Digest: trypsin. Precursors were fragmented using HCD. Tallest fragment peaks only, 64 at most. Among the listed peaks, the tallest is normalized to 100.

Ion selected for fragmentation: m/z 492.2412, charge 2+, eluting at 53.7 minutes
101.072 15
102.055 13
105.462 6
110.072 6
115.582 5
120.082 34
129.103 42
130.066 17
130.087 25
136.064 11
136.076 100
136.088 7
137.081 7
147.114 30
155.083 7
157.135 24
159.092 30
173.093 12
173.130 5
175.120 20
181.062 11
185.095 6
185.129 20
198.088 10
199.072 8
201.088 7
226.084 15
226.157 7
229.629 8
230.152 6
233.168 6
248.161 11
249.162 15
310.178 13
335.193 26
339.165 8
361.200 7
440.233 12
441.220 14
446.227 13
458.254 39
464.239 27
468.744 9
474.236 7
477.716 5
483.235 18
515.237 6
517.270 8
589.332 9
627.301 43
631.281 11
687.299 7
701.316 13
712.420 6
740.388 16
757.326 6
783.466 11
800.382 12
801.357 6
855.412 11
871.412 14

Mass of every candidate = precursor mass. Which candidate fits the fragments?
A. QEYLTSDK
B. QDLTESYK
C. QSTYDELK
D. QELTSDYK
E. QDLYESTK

Option E: QDLYESTK.

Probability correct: 99%
Assigned peaks: 147.114 = y_1+ | 248.161 = y_2+ | 335.193 = y_3+ | 464.239 = y_4+ | 627.301 = y_5+ | 740.388 = y_6+ | 855.412 = y_7+ | 129.103 = y_1-H2O+ | 130.087 = y_1-NH3+ | 230.152 = y_2-H2O+ | 446.227 = y_4-H2O+ | 226.084 = b_2-H2O+ | 339.165 = b_3-H2O+ | 631.281 = b_5-H2O+ | 101.072 = a_1+ | 483.235 = prec-H2O++ | 102.055 = imm. E | 136.076 = imm. Y | 137.081 = imm. Y M+1